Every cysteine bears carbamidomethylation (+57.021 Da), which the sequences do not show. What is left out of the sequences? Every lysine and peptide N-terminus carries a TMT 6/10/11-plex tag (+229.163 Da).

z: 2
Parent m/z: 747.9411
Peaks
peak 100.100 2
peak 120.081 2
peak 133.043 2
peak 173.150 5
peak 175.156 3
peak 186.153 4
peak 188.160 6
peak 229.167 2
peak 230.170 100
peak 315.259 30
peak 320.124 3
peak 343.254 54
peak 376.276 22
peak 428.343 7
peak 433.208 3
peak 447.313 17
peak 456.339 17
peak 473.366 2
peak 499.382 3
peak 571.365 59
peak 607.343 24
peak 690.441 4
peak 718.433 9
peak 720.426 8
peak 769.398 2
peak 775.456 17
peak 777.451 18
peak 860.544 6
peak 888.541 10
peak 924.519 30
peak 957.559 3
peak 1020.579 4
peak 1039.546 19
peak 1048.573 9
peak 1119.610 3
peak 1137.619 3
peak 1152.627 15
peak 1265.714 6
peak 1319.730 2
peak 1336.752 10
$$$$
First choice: LIDFGLCAK [0.99]
Modifications: only the fixed ones
Molecular formula: C63[13C]8H117N13[15N]2O17S
Monoisotopic mass: 1493.8682 Da
Explained intensity: 90%
Bonds covered: 8 of 8
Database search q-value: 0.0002
From protein: Maternal embryonic leucine zipper kinase (MELK, Q14680)
Protein's organism: Homo sapiens
Observed mass: 1493.868 Da
Peaks accounted for: 376.276 -> y1, 447.313 -> y2, 607.343 -> y3, 720.426 -> y4, 777.451 -> y5, 924.519 -> y6, 1039.546 -> y7, 1152.627 -> y8, 343.254 -> b1, 456.339 -> b2, 571.365 -> b3, 718.433 -> b4, 775.456 -> b5, 888.541 -> b6, 1048.573 -> b7, 1119.610 -> b8, 315.259 -> a1, 428.343 -> a2, 690.441 -> a4, 860.544 -> a6, 1020.579 -> a7, 320.124 -> int DFG, 433.208 -> int IDFG, 120.081 -> immonium F, 133.043 -> immonium C(cam), 230.170 -> whole tag

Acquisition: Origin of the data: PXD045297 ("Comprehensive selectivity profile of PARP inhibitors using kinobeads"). Biological source: Homo sapiens. Conditions of this sample: material: lysate mix of HEK293, K-562, HepG2 cells and placenta; method: kinobeads pull-down, TMT labelled. Enzyme used for proteolysis: trypsin.